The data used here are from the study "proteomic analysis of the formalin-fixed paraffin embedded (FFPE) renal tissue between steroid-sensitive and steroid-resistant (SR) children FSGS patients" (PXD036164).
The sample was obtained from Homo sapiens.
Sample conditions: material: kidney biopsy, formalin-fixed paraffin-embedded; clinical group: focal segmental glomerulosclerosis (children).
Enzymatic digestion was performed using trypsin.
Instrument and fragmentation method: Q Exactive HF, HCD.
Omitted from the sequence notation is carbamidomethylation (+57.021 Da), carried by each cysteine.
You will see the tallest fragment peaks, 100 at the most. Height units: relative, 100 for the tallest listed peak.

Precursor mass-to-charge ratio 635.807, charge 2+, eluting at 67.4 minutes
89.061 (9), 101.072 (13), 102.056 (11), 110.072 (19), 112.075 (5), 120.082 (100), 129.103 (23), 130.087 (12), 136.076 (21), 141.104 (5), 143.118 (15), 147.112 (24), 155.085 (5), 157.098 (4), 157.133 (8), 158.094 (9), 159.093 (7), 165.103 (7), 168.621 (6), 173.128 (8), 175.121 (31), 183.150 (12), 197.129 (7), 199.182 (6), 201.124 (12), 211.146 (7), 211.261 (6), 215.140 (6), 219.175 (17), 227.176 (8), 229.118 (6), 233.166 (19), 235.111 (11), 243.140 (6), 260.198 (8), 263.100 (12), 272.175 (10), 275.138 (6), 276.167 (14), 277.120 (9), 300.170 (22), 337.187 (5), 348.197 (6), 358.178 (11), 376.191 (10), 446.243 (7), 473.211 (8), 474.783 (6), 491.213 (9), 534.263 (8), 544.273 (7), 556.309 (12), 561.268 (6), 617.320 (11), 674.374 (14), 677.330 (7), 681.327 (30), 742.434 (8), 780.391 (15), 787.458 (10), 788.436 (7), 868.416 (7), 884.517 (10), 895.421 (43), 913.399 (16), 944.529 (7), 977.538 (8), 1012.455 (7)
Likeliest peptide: (fo)-FSIDVFEETR
Posterior probability: 85%
Other contenders: none in contention
Modifications: formylation on the N-terminus | Cleavages seen: 6 of 9 | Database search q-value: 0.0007 | Protein: Homogentisate 1,2-dioxygenase (HGD, Q93099) | Position in protein: 188-197
Matched peaks:
- 102.056: imm(E)
- 120.082: imm(F)
- 158.094: y1-NH3
- 175.121: y1
- 235.111: a2
- 263.100: b2
- 276.167: y2
- 348.197: a3
- 358.178: b3-H2O
- 376.191: b3
- 473.211: b4-H2O
- 491.213: b4
- 681.327: y5
- 780.391: y6
- 895.421: y7